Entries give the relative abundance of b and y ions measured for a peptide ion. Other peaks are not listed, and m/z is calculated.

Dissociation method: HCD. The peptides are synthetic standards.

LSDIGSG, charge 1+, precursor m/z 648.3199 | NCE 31
163.07 60 [y2]
201.12 290 [b2]
220.09 90 [y3]
316.15 999 [b3]
333.18 50 [y4]
429.23 60 [b4]
448.20 20 [y5]
486.26 60 [b5]

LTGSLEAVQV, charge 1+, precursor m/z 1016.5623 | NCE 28
215.14 60 [b2]
246.14 240 [y2]
272.16 30 [b3]
345.21 90 [y3]
359.19 210 [b4]
416.25 40 [y4]
472.28 160 [b5]
545.29 90 [y5]
601.32 360 [b6]
672.36 999 [b7]
771.42 809 [b8]
802.43 40 [y8]
899.48 340 [b9]
903.48 20 [y9]

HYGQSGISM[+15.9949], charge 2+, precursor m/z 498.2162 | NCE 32
166.05 769 [y1]
253.09 999 [y2]
301.13 270 [b2]
358.15 40 [b3]
366.17 20 [y3]
415.69 20 [b8(2+)]
486.21 90 [b4]
510.22 10 [y5]
573.24 40 [b5]
630.26 360 [b6]
743.35 300 [b7]
830.38 80 [b8]

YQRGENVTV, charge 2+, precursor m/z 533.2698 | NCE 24
118.09 90 [y1]
219.13 909 [y2]
292.13 30 [b2]
318.20 20 [y3]
374.67 70 [b6(2+)]
424.21 370 [b7(2+)]
448.23 30 [b3]
474.73 859 [b8(2+)]
634.29 70 [b5]
748.34 180 [b6]
774.41 50 [y7]
847.41 999 [b7]
948.45 140 [b8]